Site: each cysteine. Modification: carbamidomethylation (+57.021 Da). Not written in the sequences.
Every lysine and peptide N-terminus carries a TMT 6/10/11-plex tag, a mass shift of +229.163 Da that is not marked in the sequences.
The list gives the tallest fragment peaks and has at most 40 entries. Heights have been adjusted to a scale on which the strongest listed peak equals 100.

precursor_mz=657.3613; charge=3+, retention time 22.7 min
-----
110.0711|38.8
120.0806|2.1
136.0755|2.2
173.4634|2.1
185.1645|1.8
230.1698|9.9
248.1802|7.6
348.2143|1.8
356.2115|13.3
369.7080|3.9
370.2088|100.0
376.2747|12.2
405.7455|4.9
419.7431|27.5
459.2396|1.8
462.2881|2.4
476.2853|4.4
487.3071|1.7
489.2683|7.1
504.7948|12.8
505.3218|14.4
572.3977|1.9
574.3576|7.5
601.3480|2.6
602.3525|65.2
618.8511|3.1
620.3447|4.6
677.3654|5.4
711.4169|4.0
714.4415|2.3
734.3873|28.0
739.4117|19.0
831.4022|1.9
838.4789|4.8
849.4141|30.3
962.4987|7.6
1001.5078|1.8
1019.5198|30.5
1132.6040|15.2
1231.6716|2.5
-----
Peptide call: AMGLHVIGIDGGDEK (99%)
Molecular formula: C80[13C]8H146N20[15N]2O26S
Theoretical neutral mass: 1969.0708 Da
Precursor mass error: -4.4 ppm
Bonds covered: 12 of 14
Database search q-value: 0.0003
From protein: alcohol dehydrogenase (CTHT_0004620, G0RXX4)
Protein's organism: Chaetomium thermophilum
Peak assignments: 370.2088 b5^2; 602.3525 b4; 110.0711 immonium H; 1019.5198 y8; 849.4141 y6; 734.3873 y5; 419.7431 b6^2; 739.4117 b5; 1132.6040 y9; 505.3218 y2; 504.7948 b8^2; 376.2747 y1; 230.1698 tag ion; 962.4987 y7; 574.3576 a4; 489.2683 b3; 677.3654 y4; 838.4789 b6; 620.3447 y3; 476.2853 b7^2; 711.4169 a5; 618.8511 b10^2; 1231.6716 y10; 831.4022 y6-H2O; 1001.5078 y8-H2O; 487.3071 y2-H2O

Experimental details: Biological source: Thermochaetoides thermophila. The sample: strain: CGMCC 3.17990; material: mycelium; medium: CCM medium; time: 3 days growth; temperature: 30, 50 and 55 °C mixed in one TMT set; fraction: 18. Proteins were digested with trypsin. Instrument = Q Exactive Plus; fragmentation = HCD.